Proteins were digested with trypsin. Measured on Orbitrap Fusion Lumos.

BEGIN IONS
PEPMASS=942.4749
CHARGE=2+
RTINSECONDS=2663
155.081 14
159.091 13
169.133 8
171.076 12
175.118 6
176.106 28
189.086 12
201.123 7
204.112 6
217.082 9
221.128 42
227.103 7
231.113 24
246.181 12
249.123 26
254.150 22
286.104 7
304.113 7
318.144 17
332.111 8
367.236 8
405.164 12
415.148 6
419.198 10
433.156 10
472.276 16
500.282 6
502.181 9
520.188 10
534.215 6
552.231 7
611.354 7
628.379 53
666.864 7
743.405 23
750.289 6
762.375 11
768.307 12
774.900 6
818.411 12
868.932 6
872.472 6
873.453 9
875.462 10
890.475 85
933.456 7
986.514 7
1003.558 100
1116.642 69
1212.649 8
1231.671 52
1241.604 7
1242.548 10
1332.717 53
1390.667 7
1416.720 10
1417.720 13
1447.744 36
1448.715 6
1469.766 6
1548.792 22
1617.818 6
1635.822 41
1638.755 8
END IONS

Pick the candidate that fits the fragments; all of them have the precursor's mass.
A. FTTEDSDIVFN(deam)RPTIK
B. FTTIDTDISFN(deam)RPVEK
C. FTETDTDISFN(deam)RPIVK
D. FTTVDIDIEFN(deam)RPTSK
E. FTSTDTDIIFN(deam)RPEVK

E

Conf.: confident
Fragment matches:
* 1003.558 = y(8)+
* 890.475 = y(7)+
* 1116.642 = y(9)+
* 1332.717 = y(11)+
* 628.379 = y(5)+
* 1231.671 = y(10)+
* 221.128 = a(2)+
* 1635.822 = y(14)+
* 1447.744 = y(12)+
* 249.123 = b(2)+
* 231.113 = b(2)-H2O+
* 743.405 = y(6)+
* 1548.792 = y(13)+
* 318.144 = b(3)-H2O+
* 472.276 = y(4)+
* 768.307 = b(7)+
* 818.411 = y(14)++
* 246.181 = y(2)+
* 189.086 = int. TS
* 405.164 = int. TSTD
* 171.076 = int. TS-H2O
* 433.156 = int. TDTD
* 217.082 = int. TD
* 873.453 = y(7)-NH3+
* 1638.755 = b(14)+
* 332.111 = int. DTD
* 227.103 = int. PE
* 286.104 = int. STD-H2O
* 304.113 = int. STD
* 552.231 = b(5)+
* 611.354 = y(5)-NH3+
* 666.864 = y(11)++
* 872.472 = y(7)-H2O+
* 750.289 = b(7)-H2O+
* 534.215 = b(5)-H2O+
* 868.932 = y(15)++
* 1617.818 = y(14)-H2O+
* 774.900 = y(13)++